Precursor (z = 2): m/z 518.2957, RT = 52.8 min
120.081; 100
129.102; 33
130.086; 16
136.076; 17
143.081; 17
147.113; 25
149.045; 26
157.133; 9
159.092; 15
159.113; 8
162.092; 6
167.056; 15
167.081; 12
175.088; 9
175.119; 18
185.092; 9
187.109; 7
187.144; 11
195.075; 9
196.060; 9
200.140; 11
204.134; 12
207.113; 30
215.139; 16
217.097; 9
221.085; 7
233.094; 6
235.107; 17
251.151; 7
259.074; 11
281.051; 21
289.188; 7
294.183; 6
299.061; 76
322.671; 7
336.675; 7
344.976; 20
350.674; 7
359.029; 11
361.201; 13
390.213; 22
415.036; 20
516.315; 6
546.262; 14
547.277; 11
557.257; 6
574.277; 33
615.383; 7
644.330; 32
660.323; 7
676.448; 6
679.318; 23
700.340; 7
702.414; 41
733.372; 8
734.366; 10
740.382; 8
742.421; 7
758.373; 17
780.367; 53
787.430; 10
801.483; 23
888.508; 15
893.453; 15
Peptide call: FSVSVNIAAK - firm
Elemental formula: C47H78N12O14 | Monoisotopic mass: 1034.5760 Da | Error: +0.8 ppm | Share of listed intensity explained: 32% | Backbone bonds with an ion: 7 of 9 | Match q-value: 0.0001 | Precursor neutral mass: 1034.577 Da | Order taken from the database: N6-I7
Ion assignments:
m/z 147.11: y(1) +K
m/z 289.19: y(3) +AA
m/z 516.32: y(5) +NI
m/z 615.38: y(6) +V
m/z 702.41: y(7) +S
m/z 801.48: y(8) +V
m/z 888.51: y(9) +S
m/z 235.11: b(2) +FS
m/z 129.10: y(1)-H2O
m/z 130.09: y(1)-NH3
m/z 200.14: y(2)-H2O
m/z 217.10: b(2)-H2O
m/z 207.11: a(2)
m/z 120.08: immonium F

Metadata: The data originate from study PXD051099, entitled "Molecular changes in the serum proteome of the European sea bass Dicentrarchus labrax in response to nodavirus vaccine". Organism of origin: Dicentrarchus labrax. Experimental condition: material: blood serum. The sample was digested using trypsin. Note that the instrument was Orbitrap Exploris 480.